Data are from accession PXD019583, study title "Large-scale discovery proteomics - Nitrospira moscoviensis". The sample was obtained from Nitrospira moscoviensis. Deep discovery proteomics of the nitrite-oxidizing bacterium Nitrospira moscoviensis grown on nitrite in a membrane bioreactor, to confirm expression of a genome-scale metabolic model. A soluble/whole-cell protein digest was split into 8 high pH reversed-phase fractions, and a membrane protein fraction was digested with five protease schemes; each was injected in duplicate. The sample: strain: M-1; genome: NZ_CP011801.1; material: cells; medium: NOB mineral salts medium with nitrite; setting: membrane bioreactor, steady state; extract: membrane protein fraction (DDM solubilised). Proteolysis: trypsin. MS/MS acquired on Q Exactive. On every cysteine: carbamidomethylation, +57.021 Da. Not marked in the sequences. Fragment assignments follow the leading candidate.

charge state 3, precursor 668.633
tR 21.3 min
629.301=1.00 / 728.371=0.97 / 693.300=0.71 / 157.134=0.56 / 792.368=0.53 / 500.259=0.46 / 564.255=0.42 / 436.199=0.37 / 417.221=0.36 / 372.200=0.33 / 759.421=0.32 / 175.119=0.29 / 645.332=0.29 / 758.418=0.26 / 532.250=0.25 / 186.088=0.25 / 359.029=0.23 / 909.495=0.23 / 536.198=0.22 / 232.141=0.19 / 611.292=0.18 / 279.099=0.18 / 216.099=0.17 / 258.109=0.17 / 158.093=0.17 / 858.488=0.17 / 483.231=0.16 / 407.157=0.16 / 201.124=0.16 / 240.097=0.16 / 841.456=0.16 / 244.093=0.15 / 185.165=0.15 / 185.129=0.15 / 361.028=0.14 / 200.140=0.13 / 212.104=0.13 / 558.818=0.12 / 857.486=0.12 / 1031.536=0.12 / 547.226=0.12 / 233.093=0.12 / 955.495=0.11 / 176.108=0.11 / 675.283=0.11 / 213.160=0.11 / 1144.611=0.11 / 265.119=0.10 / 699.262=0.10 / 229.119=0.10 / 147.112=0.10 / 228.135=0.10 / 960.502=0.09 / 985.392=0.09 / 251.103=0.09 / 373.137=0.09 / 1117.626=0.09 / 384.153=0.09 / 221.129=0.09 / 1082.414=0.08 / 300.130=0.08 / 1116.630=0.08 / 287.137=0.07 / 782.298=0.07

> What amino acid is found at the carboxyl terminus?
R = arginine.

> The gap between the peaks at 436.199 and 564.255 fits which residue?
The separation is 128.056, consistent with glutamine (Q) at residue mass 128.059.

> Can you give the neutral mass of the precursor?
2002.877 Da [(m/z − 1.00728) × 3].

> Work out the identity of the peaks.
175.119  y_1
232.141  y_2
436.199  y_4
564.255  y_5
693.300  y_6
792.368  y_7
279.099  b_2
407.157  b_3
536.198  b_4
699.262  b_5
985.392  b_8
158.093  y_1-NH3
372.200  y_4-CH4SO
500.259  y_5-CH4SO
547.226  y_5-NH3
629.301  y_6-CH4SO
675.283  y_6-H2O
728.371  y_7-CH4SO
841.456  y_8-CH4SO
955.495  y_9-CH4SO
782.298  b_6-H2O
1082.414  b_9-NH3
251.103  a_2
287.137  int. TNA
300.130  int. NAN
373.137  int. DQE

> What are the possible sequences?
- YDQEYTNANIVEQGM(+15.99)GR, probability 0.99
Likely also present: AIYKRPEDGIVLIDQNR/3 at m/z 667.37, with b_2 185.129, y_3 417.221, y_4 532.250, y_5 645.332, y_6 758.418, y_7 857.486, b_7 858.488